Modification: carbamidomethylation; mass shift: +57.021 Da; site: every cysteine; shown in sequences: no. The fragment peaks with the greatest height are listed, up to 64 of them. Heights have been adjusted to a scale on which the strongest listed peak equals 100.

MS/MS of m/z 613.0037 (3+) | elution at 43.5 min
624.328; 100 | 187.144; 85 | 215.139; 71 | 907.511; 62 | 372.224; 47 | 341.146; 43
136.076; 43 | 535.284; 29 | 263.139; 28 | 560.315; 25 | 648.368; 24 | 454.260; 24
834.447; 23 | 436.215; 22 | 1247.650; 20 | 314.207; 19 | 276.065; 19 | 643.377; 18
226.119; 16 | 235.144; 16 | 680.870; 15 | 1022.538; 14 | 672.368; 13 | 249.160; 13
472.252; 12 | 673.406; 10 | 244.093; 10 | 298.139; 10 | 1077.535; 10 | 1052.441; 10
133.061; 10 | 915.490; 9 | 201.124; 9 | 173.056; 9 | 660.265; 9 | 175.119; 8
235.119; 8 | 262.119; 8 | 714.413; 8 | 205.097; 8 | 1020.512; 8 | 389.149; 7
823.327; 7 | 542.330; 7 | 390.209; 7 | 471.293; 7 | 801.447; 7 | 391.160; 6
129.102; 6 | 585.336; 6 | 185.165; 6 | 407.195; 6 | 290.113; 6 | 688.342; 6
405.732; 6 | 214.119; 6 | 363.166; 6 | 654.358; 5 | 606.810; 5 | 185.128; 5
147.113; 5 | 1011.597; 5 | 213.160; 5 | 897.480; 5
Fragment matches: [(175.119, "y(1)"), (390.209, "y(3)"), (560.315, "y(5)"), (673.406, "y(6)"), (405.732, "y(7)(2+)"), (907.511, "y(8)"), (454.260, "y(8)(2+)"), (1022.538, "y(9)"), (1247.650, "y(11)"), (624.328, "y(11)(2+)"), (680.870, "y(12)(2+)"), (215.139, "b(2)"), (314.207, "b(3)"), (187.144, "a(2)"), (185.165, "internal LV-28"), (201.124, "internal IS"), (213.160, "internal LV"), (226.119, "internal PQ"), (235.119, "internal PH"), (235.144, "internal VY-28"), (244.093, "internal QD"), (263.139, "internal VY"), (341.146, "internal PQD"), (688.342, "internal PQDPHI"), (136.076, "imm Y")]
Top hit: TLVYLPQDPHIGISQR - secure
Mods: none; Calculated mass: 1835.9894 Da; Backbone bonds with an ion: 11 of 15; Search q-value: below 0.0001; From protein: Ribonuclease G (cafA1, Q0KD66); Taxon: Cupriavidus necator; Observed mass: 1835.989 Da; Stretches of unproven order: T1-L2, P6-Q7, G12-I13, S14-Q15
Likely also present: DCLAEAYVNSATAVPGAK/3 at m/z 612.96, with y(1) 147.113, b(2) 276.065, y(4) 372.224, b(3) 389.149, y(5) 471.293, y(6) 542.330, y(7) 643.377, b(6) 660.265, y(8) 714.413, y(9) 801.447, b(7) 823.327, y(10) 915.490

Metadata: Material from Cupriavidus necator H16 was analysed. Conditions of this sample: strain: H16 (DSM 428); genome: GCA_000009285.2; material: whole cells; setting: chemostat steady state; medium: minimal medium, ammonium limitation (fructose carbon source); dilution rate: 0.25 per hour. enzyme=trypsin. MS instrument: Q Exactive HF | fragmentation: HCD.